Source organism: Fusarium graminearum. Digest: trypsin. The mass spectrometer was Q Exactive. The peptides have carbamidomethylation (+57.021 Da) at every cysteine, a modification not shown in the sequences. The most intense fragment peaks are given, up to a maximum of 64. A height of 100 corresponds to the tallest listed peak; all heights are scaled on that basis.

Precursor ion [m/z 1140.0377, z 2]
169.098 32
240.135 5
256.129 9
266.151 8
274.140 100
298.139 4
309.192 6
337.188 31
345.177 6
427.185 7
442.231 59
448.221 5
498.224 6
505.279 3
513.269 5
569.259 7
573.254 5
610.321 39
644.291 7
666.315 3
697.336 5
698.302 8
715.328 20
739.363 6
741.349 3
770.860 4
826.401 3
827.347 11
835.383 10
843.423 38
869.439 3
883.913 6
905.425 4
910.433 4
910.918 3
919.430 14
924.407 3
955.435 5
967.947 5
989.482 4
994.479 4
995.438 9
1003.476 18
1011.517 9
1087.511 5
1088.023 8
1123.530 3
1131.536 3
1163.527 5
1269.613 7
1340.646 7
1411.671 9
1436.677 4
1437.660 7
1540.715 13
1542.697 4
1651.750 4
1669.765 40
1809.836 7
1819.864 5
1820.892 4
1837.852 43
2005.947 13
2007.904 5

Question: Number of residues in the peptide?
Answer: The peptide has 23 residues.

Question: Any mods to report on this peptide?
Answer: No, none.

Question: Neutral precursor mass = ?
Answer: Using (m/z − 1.00728) × 2, the mass is 2278.061 Da.

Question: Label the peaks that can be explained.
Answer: y3 = 274.14; y4 = 345.18; y5 = 442.23; y6 = 513.27; y7 = 610.32; y8 = 739.36; b5 = 573.25; b6 = 644.29; b7 = 715.33; b8 = 843.42; b10 = 1011.52; b12 = 1269.61; b13 = 1340.65; b14 = 1411.67; b15 = 1540.72; b15(2+) = 770.86; b16 = 1669.77; b16(2+) = 835.38; b17(2+) = 883.91; b18 = 1837.85; b18(2+) = 919.43; b19(2+) = 967.95; b20 = 2005.95; b20(2+) = 1003.48; b22(2+) = 1087.51; y3-H2O = 256.13; b2-H2O = 240.14; b4-NH3 = 427.19; b7-NH3 = 698.30; b8-NH3 = 826.40; b10-NH3 = 994.48; b11-NH3 = 1123.53; b14-H2O(2+) = 697.34; b16-H2O = 1651.75; b18-H2O(2+) = 910.43; b18-NH3(2+) = 910.92; precursor-NH3(2+) = 1131.54; int PA = 169.10; int PAP = 266.15; int PAE = 298.14; int PAPA = 337.19; int PAEEA = 498.22; int PAPAPA = 505.28; int PAEEAA = 569.26

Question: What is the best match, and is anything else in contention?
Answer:
- KEEGEAAKPAEEAAEEPAPAPAS | firm

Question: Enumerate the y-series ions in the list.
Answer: y3, y4, y5, y6, y7 and y8.

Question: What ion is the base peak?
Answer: m/z 274.140 is labelled y3, which refers to the last 3 residues (PAS), charge 1+.

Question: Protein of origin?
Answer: 14-3-3 domain-containing protein (FUG_LOCUS257635, A0A4E9ECY4, Gibberella zeae), residues 269 to 291.